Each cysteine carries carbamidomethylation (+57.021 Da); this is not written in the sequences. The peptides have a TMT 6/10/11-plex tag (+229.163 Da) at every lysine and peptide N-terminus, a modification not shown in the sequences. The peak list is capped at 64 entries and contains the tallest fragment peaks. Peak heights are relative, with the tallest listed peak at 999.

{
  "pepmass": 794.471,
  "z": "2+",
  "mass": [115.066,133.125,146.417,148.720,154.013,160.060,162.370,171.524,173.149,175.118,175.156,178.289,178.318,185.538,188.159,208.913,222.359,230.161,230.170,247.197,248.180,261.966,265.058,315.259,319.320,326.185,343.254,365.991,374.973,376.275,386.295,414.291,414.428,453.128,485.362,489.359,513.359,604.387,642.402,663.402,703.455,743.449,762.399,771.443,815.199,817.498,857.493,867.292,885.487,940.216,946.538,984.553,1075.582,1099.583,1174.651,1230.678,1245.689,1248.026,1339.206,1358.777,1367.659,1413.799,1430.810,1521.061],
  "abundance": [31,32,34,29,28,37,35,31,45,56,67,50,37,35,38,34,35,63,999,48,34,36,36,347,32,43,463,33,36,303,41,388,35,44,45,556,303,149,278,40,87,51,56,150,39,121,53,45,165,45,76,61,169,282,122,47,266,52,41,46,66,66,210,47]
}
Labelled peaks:
| m/z | ion |
|---|---|
| 376.275 | y1 +K |
| 489.359 | y2 +L |
| 604.387 | y3 +D |
| 703.455 | y4 +V |
| 817.498 | y5 +N |
| 946.538 | y6 +E |
| 1075.582 | y7 +E |
| 1174.651 | y8 +V |
| 1245.689 | y9 +A |
| 343.254 | b1 +I |
| 414.291 | b2 +A |
| 513.359 | b3 +V |
| 642.402 | b4 +E |
| 771.443 | b5 +E |
| 885.487 | b6 +N |
| 984.553 | b7 +V |
| 1099.583 | b8 +D |
| 315.259 | a1 |
| 386.295 | a2 |
| 485.362 | a3 |
| 743.449 | a5 |
| 857.493 | a6 |
| 230.170 | tag ion |
Match: IAVEENVDLK, 0.99
PTMs: only the fixed ones
Monoisotopic mass: 1586.9285 Da
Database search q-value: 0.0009
Protein match: Dolichyl-diphosphooligosaccharide--protein glycosyltransferase subunit 1 (Rpn1, Q91YQ5)
Species: Mus musculus
Observed mass: 1586.927 Da
Specificity: one end was not made by the enzyme
Stretches of unproven order: none

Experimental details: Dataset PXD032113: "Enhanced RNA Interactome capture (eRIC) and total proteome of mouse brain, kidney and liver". organism=Mus musculus. Digested with trypsin. Spectra were acquired on Orbitrap Fusion Lumos.